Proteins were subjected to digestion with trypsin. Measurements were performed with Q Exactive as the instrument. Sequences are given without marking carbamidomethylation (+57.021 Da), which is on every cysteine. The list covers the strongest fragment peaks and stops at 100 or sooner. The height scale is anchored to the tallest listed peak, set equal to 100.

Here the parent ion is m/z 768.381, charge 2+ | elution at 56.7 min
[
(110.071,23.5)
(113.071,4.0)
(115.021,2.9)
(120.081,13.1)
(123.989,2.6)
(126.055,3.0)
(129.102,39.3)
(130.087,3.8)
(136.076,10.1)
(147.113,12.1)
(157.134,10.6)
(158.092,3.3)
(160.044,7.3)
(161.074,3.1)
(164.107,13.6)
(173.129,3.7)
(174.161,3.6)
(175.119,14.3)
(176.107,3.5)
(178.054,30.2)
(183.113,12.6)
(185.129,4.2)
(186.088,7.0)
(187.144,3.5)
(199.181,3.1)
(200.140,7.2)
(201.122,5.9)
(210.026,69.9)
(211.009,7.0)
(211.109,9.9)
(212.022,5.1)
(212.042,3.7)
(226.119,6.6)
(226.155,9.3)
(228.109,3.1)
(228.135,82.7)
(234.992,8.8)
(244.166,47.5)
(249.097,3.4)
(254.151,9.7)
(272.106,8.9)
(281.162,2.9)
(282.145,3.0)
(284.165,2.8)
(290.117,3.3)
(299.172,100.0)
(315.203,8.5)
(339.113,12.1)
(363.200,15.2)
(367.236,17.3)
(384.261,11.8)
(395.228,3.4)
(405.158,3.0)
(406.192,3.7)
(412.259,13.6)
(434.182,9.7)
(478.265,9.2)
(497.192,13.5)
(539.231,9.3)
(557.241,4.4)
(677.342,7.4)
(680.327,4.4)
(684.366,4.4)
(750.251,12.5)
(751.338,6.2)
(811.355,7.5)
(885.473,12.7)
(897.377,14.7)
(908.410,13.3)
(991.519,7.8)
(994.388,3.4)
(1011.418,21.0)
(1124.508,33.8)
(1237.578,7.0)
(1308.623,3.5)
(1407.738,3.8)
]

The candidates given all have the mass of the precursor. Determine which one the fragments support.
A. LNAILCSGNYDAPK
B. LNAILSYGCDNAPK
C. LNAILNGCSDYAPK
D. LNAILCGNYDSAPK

Choice C (LNAILNGCSDYAPK).

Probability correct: 99%
Annotated peaks:
| m/z | ion |
|---|---|
| 129.102 | y(1)-18 |
| 130.087 | y(1)-17 |
| 136.076 | immonium Y |
| 147.113 | y(1) |
| 157.134 | internal AI-28 |
| 158.092 | internal NA-28 |
| 185.129 | internal AI |
| 186.088 | internal NA |
| 200.140 | a(2) |
| 211.109 | b(2)-17 |
| 226.155 | y(2)-18 |
| 228.135 | b(2) |
| 244.166 | y(2) |
| 281.162 | b(3)-18 |
| 282.145 | b(3)-17 |
| 299.172 | b(3) |
| 315.203 | y(3) |
| 384.261 | a(4) |
| 395.228 | b(4)-17 |
| 412.259 | b(4) |
| 478.265 | y(4) |
| 680.327 | y(6) |
| 897.377 | y(8) |
| 994.388 | y(9)-17 |
| 1011.418 | y(9) |
| 1124.508 | y(10) |
| 1237.578 | y(11) |
| 1308.623 | y(12) |